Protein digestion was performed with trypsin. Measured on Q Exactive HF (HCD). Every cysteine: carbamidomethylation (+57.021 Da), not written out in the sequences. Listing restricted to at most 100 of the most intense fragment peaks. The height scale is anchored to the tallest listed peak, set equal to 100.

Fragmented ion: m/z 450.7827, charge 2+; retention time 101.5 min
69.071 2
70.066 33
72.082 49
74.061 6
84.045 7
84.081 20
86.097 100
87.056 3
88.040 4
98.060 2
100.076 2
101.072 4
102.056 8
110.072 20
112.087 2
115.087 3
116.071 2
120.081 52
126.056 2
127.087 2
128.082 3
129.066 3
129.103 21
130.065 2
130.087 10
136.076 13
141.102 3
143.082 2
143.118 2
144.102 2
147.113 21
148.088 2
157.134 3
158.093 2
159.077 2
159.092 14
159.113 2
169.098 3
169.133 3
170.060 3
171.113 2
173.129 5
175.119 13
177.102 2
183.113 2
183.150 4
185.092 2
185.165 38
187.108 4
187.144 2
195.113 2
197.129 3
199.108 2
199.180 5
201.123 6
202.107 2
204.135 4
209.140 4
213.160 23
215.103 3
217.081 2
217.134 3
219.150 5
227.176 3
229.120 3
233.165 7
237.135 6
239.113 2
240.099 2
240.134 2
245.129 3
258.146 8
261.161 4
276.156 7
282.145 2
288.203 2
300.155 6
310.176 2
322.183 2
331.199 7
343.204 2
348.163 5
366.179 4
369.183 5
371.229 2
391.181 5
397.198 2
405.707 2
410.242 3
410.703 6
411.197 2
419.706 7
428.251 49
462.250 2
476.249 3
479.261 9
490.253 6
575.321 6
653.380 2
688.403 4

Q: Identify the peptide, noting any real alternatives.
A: VLLFPPSK, probability 0.95

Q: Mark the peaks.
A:
86.097: imm(L/I)
120.081: imm(F)
72.082: imm(V)
428.251: y4
185.165: a2
70.066: imm(P)
213.160: b2
129.103: y1-H2O
147.113: y1
84.081: imm(K-NH3)
130.087: y1-NH3
233.165: int(LF-CO)
331.199: y3
575.321: y5
199.180: int(LL-CO)
261.161: int(LF)
688.403: y6
217.134: int(FP-CO)
227.176: int(LL)
245.129: int(FP)
410.242: y4-H2O
185.092: int(PS)
282.145: int(PPS)
195.113: int(PP)

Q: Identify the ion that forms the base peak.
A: The annotation at m/z 86.097 is imm(L/I), which stands for the immonium ion of leucine or isoleucine.

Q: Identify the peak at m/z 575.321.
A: The signal at m/z 575.321 is annotated y5: the last 5 residues (FPPSK), charge 1+.

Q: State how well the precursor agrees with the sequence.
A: The error is +3.1 ppm relative to the theoretical m/z of 450.7813.

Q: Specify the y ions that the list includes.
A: y1, y3, y4, y5 and y6.